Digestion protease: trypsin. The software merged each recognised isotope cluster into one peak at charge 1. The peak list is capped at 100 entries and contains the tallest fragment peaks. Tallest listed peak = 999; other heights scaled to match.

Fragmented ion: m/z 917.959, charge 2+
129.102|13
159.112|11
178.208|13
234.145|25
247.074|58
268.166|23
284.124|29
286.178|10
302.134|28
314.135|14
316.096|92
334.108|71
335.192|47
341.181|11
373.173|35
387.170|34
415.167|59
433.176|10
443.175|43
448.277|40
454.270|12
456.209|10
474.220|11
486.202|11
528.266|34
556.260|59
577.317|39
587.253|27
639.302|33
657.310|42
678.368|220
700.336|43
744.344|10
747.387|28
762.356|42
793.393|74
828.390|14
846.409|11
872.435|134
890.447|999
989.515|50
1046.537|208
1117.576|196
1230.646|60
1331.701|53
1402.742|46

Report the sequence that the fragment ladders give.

The precursor ion at m/z 917.959 carries charge 2+, so its neutral mass is 1833.903 Da.

y-ion series, C-terminus onward, starting at 19.018 (water plus a proton):
y2 234.145: +215.127 = perhaps K + S (order unknown)
y3 335.192: +101.047 = T
y4 448.277: +113.085 = L/I
y5 577.317: +129.040 = E
y6 678.368: +101.051 = T
y7 793.393: +115.025 = perhaps D
y8 890.447: +97.054 = P
y9 989.515: +99.068 = V
y10 1046.537: +57.022 = G
y11 1117.576: +71.039 = A
y12 1230.646: +113.070 = L/I
y13 1331.701: +101.055 = T
y14 1402.742: +71.041 = A
Remaining mass between the last y ion and MH+: 432.17 = a gap (residues unknown)

b series from the N-terminal end, starting value H+ (1.007):
b2 247.074: +246.067 = perhaps D + M (order unknown)
b3 334.108: +87.034 = S
b4 433.176: +99.068 = V
b? 846.409: +413.233 = a gap (residues unknown)

Putting the steps together: {246.067}SVATLAGVP{115.025}TELT{215.127}. This is not a full sequence. Any L could be I.

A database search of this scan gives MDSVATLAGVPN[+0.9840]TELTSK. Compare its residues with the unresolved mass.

MD weighs 246.067, for the gap of 246.067.
N[+0.9840] weighs 115.027, for the gap of 115.025.
SK weighs 215.127, for the gap of 215.127.
The whole peptide comes to 1833.903 Da, against 1833.903 measured.

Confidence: 0.99
Peaks accounted for:
* 129.102 = y1-H2O
* 234.145 = y2
* 247.074 = b2
* 268.166 = ATL-H2O internal
* 284.124 = DSV-H2O internal
* 286.178 = ATL internal
* 302.134 = DSV internal
* 314.135 = PN[+0.9840]T internal
* 316.096 = b3-H2O
* 334.108 = b3
* 335.192 = y3
* 373.173 = DSVA internal
* 415.167 = b4-H2O
* 433.176 = b4
* 443.175 = PN[+0.9840]TE internal
* 448.277 = y4
* 486.202 = b5-H2O
* 556.260 = PN[+0.9840]TEL internal
* 577.317 = y5
* 587.253 = b6-H2O
* 657.310 = PN[+0.9840]TELT internal
* 678.368 = y6
* 700.336 = b7-H2O
* 793.393 = y7
* 828.390 = b9-H2O
* 846.409 = b9
* 872.435 = y8-H2O
* 890.447 = y8
* 989.515 = y9
* 1046.537 = y10
* 1117.576 = y11
* 1230.646 = y12
* 1331.701 = y13
* 1402.742 = y14